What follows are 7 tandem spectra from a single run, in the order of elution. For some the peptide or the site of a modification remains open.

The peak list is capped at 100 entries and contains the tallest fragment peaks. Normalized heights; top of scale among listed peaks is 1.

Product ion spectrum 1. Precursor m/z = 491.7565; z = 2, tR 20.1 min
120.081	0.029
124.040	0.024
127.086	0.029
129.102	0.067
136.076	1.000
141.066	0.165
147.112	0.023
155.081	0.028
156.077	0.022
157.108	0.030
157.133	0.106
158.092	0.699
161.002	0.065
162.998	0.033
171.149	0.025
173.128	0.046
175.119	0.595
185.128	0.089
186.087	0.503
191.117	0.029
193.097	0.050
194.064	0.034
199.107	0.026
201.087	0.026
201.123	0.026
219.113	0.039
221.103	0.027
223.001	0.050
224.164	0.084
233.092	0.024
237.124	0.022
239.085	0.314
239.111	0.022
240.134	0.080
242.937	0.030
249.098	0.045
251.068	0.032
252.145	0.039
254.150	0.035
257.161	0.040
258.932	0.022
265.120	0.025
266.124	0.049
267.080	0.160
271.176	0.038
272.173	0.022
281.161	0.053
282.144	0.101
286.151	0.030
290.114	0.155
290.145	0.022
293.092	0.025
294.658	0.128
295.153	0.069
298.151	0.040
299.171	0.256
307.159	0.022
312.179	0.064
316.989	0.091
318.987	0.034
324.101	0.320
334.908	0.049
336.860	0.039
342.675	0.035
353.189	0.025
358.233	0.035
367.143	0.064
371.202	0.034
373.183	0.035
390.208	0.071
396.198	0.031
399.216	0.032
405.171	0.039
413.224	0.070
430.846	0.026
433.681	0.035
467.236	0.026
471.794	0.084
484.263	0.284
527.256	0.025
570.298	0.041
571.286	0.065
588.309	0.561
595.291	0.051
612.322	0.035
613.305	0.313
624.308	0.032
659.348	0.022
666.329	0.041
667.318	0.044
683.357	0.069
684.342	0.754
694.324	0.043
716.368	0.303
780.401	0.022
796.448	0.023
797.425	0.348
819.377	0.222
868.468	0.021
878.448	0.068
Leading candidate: NALAQ[Deamidated]ATHR (99%)
Peaks accounted for:
- 157.108: y1-H2O
- 157.133: internal AL-CO
- 158.092: a2
- 175.119: y1
- 185.128: internal AL
- 186.087: b2
- 201.087: internal AQ[Deamidated]
- 271.176: a3
- 281.161: b3-H2O
- 282.144: b3-NH3
- 295.153: y2-NH3
- 298.151: y5-H2O²⁺
- 299.171: b3
- 307.159: y5²⁺
- 312.179: y2
- 342.675: y6²⁺
- 390.208: y7-H2O²⁺
- 396.198: y3-NH3
- 399.216: y7²⁺
- 413.224: y3
- 467.236: y4-NH3
- 484.263: y4
- 595.291: y5-H2O
- 613.305: y5
- 666.329: y6-H2O
- 667.318: y6-NH3
- 684.342: y6
- 780.401: y7-NH3
- 797.425: y7
- 868.468: y8

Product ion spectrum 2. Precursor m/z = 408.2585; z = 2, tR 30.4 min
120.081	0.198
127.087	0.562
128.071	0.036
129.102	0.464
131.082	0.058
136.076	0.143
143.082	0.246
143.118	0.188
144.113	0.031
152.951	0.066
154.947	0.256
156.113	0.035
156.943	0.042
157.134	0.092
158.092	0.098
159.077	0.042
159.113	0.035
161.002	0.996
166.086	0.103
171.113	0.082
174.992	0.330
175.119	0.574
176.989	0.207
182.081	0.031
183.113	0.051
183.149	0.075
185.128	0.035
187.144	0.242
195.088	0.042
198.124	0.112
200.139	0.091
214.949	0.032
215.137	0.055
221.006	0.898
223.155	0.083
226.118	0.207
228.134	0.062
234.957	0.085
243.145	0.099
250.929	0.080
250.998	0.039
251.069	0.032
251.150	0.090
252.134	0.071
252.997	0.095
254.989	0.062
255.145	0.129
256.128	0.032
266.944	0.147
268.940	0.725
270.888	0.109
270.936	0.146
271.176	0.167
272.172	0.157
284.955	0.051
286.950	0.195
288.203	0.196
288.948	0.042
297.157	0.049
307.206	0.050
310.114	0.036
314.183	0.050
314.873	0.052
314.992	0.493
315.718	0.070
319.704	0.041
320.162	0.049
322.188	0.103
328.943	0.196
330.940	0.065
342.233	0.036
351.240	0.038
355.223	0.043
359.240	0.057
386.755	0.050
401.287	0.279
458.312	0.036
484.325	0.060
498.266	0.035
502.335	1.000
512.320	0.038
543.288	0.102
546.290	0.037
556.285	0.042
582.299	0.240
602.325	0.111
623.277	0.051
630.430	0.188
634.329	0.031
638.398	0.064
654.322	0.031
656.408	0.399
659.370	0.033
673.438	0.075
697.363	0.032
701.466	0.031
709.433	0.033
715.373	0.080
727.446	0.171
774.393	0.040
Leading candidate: no confident match

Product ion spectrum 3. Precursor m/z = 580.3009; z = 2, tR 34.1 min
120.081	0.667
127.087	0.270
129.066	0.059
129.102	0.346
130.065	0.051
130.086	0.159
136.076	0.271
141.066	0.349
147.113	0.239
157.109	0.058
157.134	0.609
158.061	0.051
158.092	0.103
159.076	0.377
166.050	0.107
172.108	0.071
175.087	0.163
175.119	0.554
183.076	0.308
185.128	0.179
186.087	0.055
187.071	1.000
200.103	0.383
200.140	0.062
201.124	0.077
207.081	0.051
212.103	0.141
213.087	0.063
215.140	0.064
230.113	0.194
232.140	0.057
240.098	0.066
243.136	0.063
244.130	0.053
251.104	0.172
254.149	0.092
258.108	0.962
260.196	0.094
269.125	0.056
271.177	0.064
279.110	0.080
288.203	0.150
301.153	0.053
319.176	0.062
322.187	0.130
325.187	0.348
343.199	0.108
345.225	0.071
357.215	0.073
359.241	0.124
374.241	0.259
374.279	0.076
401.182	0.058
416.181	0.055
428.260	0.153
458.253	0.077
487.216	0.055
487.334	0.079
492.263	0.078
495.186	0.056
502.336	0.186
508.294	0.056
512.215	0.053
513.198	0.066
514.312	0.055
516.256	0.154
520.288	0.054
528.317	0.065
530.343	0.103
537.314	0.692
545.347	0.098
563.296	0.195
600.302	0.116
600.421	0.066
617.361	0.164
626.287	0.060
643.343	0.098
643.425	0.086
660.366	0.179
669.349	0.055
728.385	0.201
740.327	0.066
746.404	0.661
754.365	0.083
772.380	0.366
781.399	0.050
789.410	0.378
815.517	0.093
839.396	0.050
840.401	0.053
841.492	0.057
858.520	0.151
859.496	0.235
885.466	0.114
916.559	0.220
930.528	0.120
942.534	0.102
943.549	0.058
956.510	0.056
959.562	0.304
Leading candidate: ADAIEDK[Carbamyl]NIK (90%)
Peaks accounted for:
- 129.102: y1-H2O
- 130.086: y1-NH3
- 147.113: y1
- 159.076: a2
- 187.071: b2
- 230.113: a3
- 240.098: b3-H2O
- 258.108: b3
- 260.196: y2
- 357.215: y3-NH3
- 374.241: y3
- 416.181: internal EDK[Carbamyl]
- 528.317: y4-NH3
- 643.343: y5-NH3
- 660.366: y5
- 772.380: y6-NH3
- 789.410: y6
- 885.466: y7-NH3
- 956.510: y8-NH3

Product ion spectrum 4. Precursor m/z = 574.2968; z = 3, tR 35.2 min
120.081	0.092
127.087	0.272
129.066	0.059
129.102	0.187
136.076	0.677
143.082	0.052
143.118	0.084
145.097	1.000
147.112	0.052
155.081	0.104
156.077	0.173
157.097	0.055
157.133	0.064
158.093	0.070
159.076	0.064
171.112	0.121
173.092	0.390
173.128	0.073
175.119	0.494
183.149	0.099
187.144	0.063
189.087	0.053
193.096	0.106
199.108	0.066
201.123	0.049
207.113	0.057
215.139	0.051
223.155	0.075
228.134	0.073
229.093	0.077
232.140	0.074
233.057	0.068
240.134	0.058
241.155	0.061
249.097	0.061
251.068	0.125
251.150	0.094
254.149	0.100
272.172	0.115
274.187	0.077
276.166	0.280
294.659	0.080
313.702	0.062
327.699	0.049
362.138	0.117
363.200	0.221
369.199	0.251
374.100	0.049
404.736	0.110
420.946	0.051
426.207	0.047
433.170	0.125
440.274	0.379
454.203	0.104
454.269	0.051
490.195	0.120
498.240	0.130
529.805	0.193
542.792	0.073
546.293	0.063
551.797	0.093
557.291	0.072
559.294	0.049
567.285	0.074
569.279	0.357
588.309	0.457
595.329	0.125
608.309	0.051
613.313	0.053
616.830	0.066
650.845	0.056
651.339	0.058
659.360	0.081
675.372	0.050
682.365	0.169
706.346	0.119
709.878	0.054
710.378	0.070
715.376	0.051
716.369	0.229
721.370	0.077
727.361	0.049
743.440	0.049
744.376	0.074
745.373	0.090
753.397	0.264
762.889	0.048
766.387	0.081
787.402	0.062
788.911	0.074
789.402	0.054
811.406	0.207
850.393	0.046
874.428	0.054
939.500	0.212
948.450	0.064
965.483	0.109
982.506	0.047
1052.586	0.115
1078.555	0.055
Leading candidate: no reliable match

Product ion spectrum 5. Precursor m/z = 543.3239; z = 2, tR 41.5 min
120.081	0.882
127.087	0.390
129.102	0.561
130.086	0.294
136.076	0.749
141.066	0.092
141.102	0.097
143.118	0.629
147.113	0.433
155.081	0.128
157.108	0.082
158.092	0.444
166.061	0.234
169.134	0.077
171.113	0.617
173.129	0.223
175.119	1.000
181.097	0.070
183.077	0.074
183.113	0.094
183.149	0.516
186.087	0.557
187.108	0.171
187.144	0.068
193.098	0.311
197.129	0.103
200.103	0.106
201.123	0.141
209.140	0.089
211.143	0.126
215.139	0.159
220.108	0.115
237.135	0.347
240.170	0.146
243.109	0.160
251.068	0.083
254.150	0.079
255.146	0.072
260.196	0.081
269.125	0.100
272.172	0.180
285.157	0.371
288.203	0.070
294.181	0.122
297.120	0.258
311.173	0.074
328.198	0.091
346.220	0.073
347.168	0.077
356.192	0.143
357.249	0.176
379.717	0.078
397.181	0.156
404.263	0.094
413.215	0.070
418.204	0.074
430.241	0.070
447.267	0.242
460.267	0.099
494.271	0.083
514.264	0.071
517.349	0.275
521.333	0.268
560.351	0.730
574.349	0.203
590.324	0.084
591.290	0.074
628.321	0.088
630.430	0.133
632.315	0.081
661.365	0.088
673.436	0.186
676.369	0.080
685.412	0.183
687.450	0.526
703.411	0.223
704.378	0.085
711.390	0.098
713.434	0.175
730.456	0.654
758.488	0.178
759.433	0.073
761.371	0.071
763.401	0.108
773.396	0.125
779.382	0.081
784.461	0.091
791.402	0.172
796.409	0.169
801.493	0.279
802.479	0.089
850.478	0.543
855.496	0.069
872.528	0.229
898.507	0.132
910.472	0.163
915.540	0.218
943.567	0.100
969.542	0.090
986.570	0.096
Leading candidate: VANAGILTK[Carbamyl]R (90%)
Peaks accounted for:
- 143.118: a2
- 157.108: y1-H2O
- 158.092: y1-NH3
- 171.113: b2
- 175.119: y1
- 243.109: internal NAG
- 285.157: b3
- 328.198: a4
- 346.220: y2
- 356.192: b4
- 413.215: b5
- 430.241: y3-NH3
- 447.267: y3
- 560.351: y4
- 673.436: y5
- 713.434: y6-NH3
- 730.456: y6
- 784.461: y7-NH3
- 801.493: y7
- 898.507: y8-NH3
- 915.540: y8
- 969.542: y9-NH3
- 986.570: y9

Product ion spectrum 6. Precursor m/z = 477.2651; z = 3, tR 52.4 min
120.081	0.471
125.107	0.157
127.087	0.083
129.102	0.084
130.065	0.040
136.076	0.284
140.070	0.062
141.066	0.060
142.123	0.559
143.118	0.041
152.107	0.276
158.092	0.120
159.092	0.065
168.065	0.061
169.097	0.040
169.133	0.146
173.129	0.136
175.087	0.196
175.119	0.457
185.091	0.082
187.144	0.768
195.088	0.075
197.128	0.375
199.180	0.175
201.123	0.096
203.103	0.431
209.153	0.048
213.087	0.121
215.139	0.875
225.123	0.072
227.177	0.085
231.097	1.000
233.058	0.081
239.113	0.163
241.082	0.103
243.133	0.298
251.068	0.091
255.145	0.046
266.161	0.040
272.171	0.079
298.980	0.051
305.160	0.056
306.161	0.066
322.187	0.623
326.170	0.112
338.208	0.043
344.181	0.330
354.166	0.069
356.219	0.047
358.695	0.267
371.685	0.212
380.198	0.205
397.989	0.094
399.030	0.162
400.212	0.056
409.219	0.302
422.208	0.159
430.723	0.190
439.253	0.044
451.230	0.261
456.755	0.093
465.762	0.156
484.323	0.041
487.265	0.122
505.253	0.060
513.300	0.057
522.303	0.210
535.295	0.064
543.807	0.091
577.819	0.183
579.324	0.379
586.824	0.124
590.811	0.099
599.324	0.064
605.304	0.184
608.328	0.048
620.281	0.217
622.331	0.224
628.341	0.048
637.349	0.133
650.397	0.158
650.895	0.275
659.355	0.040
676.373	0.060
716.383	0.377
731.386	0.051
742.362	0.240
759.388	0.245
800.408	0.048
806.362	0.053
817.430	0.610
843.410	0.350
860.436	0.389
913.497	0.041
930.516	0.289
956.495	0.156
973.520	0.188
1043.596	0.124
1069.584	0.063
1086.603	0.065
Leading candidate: LTELLTHK[Carbamyl]EFR (85%)
Peaks accounted for:
- 120.081: imm F
- 158.092: y1-NH3
- 175.119: y1
- 187.144: a2
- 197.128: b2-H2O
- 199.180: internal LL-CO
- 203.103: internal TE-CO
- 213.087: internal TE-H2O
- 215.139: b2
- 225.123: internal EL-H2O
- 227.177: internal LL
- 231.097: internal TE
- 239.113: internal TH
- 243.133: internal EL
- 305.160: y2-NH3
- 322.187: y2
- 326.170: b3-H2O
- 338.208: internal ELL-H2O
- 344.181: b3
- 356.219: internal ELL
- 371.685: y5-NH3²⁺
- 380.198: y5²⁺
- 422.208: y6-NH3²⁺
- 430.723: y6²⁺
- 439.253: b4-H2O
- 451.230: y3
- 487.265: y7²⁺
- 535.295: y8-NH3²⁺
- 543.807: y8²⁺
- 599.324: y9-H2O²⁺
- 605.304: y4-NH3
- 608.328: y9²⁺
- 622.331: y4
- 628.341: b10²⁺
- 742.362: y5-NH3
- 759.388: y5
- 843.410: y6-NH3
- 860.436: y6
- 956.495: y7-NH3
- 973.520: y7
- 1069.584: y8-NH3
- 1086.603: y8

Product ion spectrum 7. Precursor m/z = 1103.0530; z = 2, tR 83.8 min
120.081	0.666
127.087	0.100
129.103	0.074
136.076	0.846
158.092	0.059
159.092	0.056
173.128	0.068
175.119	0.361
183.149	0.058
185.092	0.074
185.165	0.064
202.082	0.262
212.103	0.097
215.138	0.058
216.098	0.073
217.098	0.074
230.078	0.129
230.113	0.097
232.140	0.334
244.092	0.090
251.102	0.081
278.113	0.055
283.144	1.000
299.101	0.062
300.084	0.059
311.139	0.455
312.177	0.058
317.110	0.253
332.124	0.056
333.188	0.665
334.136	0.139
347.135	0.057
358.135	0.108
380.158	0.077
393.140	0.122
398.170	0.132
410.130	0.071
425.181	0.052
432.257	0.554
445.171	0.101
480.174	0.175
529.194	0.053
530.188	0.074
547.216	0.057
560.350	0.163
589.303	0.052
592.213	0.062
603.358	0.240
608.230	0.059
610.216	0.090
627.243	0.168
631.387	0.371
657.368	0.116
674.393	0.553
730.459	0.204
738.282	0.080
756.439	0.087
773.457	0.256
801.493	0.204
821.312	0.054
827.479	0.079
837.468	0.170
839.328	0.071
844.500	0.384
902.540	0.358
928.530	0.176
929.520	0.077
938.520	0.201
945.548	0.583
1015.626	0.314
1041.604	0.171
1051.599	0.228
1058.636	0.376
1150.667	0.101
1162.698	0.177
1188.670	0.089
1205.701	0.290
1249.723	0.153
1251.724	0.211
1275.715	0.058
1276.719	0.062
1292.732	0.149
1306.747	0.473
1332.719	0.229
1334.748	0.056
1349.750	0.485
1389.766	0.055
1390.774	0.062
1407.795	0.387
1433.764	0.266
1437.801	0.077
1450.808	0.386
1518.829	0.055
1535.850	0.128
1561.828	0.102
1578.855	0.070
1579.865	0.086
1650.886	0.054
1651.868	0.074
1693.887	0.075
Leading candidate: FYSNDQTGSFLTAVAK[Carbamyl]VTGR (85%)
Peaks accounted for:
- 120.081: imm F
- 136.076: imm Y
- 158.092: y1-NH3
- 175.119: y1
- 202.082: internal SN
- 212.103: internal QT-H2O
- 215.138: internal LT
- 216.098: internal DQ-CO
- 230.078: internal ND
- 230.113: internal QT
- 232.140: y2
- 244.092: internal DQ
- 251.102: internal YS
- 283.144: a2
- 299.101: internal SND-H2O
- 311.139: b2
- 317.110: internal SND
- 333.188: y3
- 358.135: internal NDQ
- 380.158: b3-H2O
- 398.170: b3
- 432.257: y4
- 445.171: internal SNDQ
- 480.174: internal YSND
- 603.358: y5
- 610.216: b5-NH3
- 627.243: b5
- 657.368: y6-NH3
- 674.393: y6
- 756.439: y7-NH3
- 773.457: y7
- 827.479: y8-NH3
- 839.328: b7-NH3
- 844.500: y8
- 945.548: y9
- 1041.604: y10-NH3
- 1058.636: y10
- 1188.670: y11-NH3
- 1205.701: y11
- 1275.715: y12-NH3
- 1276.719: y12-NH3 isotope
- 1292.732: y12
- 1332.719: y13-NH3
- 1349.750: y13
- 1433.764: y14-NH3
- 1450.808: y14
- 1561.828: y15-NH3
- 1578.855: y15
- 1579.865: y15 isotope
- 1693.887: y16

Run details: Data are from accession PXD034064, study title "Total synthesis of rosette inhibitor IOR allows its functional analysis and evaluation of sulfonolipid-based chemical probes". Cleaved with trypsin.